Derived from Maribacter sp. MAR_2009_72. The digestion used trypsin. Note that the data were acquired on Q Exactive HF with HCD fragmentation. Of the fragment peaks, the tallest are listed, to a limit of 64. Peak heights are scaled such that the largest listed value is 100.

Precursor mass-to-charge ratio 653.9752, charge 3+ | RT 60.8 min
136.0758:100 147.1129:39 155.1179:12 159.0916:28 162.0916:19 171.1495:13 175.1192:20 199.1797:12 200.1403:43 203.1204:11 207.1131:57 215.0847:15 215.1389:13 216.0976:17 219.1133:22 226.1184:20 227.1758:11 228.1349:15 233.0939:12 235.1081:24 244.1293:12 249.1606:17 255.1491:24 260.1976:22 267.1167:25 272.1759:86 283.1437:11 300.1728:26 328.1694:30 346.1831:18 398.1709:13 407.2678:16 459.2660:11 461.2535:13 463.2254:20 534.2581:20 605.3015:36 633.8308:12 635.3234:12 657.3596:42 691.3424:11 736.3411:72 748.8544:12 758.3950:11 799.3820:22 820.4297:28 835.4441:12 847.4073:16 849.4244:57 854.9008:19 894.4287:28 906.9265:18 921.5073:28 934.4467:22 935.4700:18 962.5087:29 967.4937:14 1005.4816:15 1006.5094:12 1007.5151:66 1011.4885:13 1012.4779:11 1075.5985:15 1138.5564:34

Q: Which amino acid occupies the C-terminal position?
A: It is lysine (K).

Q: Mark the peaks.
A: 147.1129 [y1] | 260.1976 [y2] | 407.2678 [y3] | 657.3596 [y5] | 820.4297 [y6] | 967.4937 [y7] | 1138.5564 [y9] | 633.8308 [y10(2+)] | 691.3424 [y11(2+)] | 748.8544 [y12(2+)] | 799.3820 [y13(2+)] | 906.9265 [y15(2+)] | 235.1081 [b2] | 854.9008 [y14-NH3(2+)] | 207.1131 [a2] | 398.1709 [internal-FYS] | 136.0758 [imm Y]

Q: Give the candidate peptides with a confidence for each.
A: FSQTDDKGNFYSYFIK - near certain